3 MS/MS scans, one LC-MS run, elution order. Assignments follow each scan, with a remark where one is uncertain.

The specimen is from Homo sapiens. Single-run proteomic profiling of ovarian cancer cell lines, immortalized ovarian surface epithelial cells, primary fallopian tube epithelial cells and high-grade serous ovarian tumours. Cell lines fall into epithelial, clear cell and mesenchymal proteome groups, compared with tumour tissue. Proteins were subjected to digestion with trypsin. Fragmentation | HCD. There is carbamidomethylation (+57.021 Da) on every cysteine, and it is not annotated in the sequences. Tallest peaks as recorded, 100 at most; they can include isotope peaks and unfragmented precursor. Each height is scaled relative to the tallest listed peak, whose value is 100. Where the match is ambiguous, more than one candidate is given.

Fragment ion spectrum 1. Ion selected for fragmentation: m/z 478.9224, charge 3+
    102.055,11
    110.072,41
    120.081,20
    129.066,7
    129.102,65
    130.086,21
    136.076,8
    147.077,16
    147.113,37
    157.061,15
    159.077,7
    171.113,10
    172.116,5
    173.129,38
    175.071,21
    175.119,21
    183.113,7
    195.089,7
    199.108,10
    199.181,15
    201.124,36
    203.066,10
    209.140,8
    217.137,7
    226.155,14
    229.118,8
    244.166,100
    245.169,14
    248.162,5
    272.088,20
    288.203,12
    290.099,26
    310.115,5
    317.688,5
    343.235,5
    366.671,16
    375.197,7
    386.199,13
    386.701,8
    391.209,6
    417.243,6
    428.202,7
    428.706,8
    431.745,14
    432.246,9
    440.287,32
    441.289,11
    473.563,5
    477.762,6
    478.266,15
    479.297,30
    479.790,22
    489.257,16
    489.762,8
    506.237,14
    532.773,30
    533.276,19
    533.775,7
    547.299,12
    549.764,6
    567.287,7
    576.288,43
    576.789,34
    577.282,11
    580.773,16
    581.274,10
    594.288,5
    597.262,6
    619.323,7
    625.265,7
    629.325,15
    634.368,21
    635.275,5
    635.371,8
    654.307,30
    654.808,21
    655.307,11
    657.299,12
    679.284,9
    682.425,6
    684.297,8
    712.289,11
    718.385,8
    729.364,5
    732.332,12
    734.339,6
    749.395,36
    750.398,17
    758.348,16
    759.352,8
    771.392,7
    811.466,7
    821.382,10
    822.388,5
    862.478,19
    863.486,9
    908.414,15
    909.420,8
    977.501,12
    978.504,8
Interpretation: (+42.01)-KISSDLDGHPVPK
Certainty: 0.85
Alternative assignments: K(+42.01)ISSDLDGHPVPK, probability 0.05
Same sequence; the site is what is uncertain.
Theoretical neutral mass: 1433.7514 Da
Bond coverage: 11 of 12
Fragment assignments for the first candidate:
147.11 y_1
244.17 y_2
343.24 y_3
440.29 y_4
634.37 y_6
317.69 y_6^2
749.40 y_7
375.20 y_7^2
862.48 y_8
431.75 y_8^2
977.50 y_9
489.26 y_9^2
532.77 y_10^2
576.29 y_11^2
171.11 b_1
129.10 y_1-H2O
130.09 y_1-NH3
226.16 y_2-H2O
567.29 y_11-H2O^2
272.09 internal-SSD-H2O
290.10 internal-SSD
310.12 internal-DGH
391.21 internal-GHPV
110.07 H immonium
245.17 y_2+i
432.25 y_8^2+i
441.29 y_4+i
489.76 y_9^2+i
533.28 y_10^2+i
533.78 y_10^2+2i
576.79 y_11^2+i
635.37 y_6+i
750.40 y_7+i
863.49 y_8+i
978.50 y_9+i

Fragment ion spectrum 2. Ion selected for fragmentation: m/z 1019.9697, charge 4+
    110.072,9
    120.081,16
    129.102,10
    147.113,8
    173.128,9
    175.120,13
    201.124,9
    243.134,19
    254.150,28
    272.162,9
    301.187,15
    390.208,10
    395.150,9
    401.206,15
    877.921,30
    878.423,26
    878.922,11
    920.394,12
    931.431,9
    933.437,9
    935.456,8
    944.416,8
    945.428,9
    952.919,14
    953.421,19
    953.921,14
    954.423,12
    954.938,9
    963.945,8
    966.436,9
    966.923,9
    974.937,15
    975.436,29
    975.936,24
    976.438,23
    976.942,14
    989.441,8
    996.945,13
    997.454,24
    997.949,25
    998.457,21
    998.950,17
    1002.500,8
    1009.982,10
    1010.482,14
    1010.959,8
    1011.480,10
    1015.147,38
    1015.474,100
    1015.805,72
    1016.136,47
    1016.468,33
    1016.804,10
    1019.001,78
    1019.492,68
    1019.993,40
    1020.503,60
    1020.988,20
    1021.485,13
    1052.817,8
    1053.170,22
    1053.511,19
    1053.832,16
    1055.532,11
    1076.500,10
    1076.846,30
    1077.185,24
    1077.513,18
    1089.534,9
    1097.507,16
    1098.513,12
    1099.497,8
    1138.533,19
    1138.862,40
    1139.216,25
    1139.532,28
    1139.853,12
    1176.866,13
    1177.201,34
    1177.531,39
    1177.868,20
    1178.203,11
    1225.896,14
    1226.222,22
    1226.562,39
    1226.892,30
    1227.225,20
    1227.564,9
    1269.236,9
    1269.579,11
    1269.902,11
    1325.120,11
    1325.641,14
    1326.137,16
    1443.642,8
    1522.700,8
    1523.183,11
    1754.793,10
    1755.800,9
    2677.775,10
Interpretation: ASLEFDGEALPCHPQEQQGVQ(+0.98)PLTGCHSGLDSVTEGPK
Certainty: 0.40
Alternative assignments: ASLEFDGEALPCHPQ(+0.98)EQQGVQPLTGCHSGLDSVTEGPK, probability 0.20; ASLEFDGEALPCHPQEQQ(+0.98)GVQPLTGCHSGLDSVTEGPK, probability 0.20; ASLEFDGEALPCHPQEQ(+0.98)QGVQPLTGCHSGLDSVTEGPK, probability 0.15
Same sequence; the site is what is uncertain.
Fragment assignments for the first candidate:
147.11 y_1
301.19 y_3
1002.50 y_10
1089.53 y_11
1443.64 y_14
877.92 y_17^2
1325.64 y_25^2
1522.70 y_28^2
1015.47 y_28^3
1053.17 y_29^3
1076.85 y_30^3
1177.20 y_33^3
1269.24 y_35^3
272.16 b_3
401.21 b_4
920.39 b_9
1097.51 b_20^2
129.10 y_1-H2O
1139.53 y_22-H2O^2
254.15 b_3-H2O
1010.96 b_18-NH3^2
173.13 internal-SL-CO
201.12 internal-SL
243.13 internal-LE
395.15 internal-PCH
110.07 H immonium
120.08 F immonium
878.42 y_17^2+i
878.92 y_17^2+2i
1015.81 y_28^3+i
1016.14 y_28^3+2i
1016.47 y_28^3+3i
1053.51 y_29^3+i
1077.19 y_30^3+i
1077.51 y_30^3+2i
1177.53 y_33^3+i
1177.87 y_33^3+2i
1178.20 y_33^3+3i
1269.58 y_35^3+i
1269.90 y_35^3+2i
1326.14 y_25^2+i

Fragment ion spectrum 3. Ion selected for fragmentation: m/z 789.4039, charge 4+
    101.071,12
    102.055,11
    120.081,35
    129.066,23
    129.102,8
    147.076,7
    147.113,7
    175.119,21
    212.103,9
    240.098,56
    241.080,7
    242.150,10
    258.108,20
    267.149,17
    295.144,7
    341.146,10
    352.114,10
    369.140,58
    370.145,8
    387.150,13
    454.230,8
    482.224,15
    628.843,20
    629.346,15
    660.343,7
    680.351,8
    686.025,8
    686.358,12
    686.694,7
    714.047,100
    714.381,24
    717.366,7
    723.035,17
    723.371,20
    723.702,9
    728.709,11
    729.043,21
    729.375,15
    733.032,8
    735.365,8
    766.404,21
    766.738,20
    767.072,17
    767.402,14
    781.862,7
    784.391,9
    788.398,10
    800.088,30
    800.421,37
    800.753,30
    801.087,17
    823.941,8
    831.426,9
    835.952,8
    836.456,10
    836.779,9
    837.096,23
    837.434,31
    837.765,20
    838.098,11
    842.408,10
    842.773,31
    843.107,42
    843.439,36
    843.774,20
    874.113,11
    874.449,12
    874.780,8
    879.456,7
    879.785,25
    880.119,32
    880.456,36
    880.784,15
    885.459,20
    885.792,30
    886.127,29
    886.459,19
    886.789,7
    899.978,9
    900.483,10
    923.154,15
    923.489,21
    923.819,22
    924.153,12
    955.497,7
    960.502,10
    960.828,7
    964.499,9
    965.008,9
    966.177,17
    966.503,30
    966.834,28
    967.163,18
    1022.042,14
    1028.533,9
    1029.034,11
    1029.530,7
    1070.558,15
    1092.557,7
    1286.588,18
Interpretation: EQELQQTLQQEQSVLDQLRGEAEAARR selected as M+1
Certainty: 0.90
Alternative assignments: -
Theoretical neutral mass: 3152.5810 Da
Bond coverage: 14 of 26
Fragment assignments:
175.12 y_1
628.84 y_11^2
686.36 y_12^2
835.95 y_15^2
899.98 y_16^2
964.50 y_17^2
1028.53 y_18^2
686.03 y_18^3
1092.56 y_19^2
728.71 y_19^3
766.40 y_20^3
800.09 y_21^3
842.77 y_22^3
885.46 y_23^3
923.15 y_24^3
966.18 y_25^3
258.11 b_2
387.15 b_3
842.41 y_8-NH3
955.50 y_17-H2O^2
240.10 b_2-H2O
241.08 b_2-NH3
369.14 b_3-H2O
482.22 b_4-H2O
102.06 a_1
242.15 internal-LQ
101.07 Q immonium
370.15 b_3-H2O+i
629.35 y_11^2+i
729.04 y_19^3+i
729.38 y_19^3+2i
766.74 y_20^3+i
767.07 y_20^3+2i
767.40 y_20^3+3i
800.42 y_21^3+i
800.75 y_21^3+2i
801.09 y_21^3+3i
836.46 y_15^2+i
843.11 y_22^3+i
843.44 y_22^3+2i
843.77 y_22^3+3i
885.79 y_23^3+i
886.13 y_23^3+2i
886.46 y_23^3+3i
900.48 y_16^2+i
923.49 y_24^3+i
923.82 y_24^3+2i
924.15 y_24^3+3i
965.01 y_17^2+i
966.50 y_25^3+i
966.83 y_25^3+2i
967.16 y_25^3+3i
1029.03 y_18^2+i
1029.53 y_18^2+2i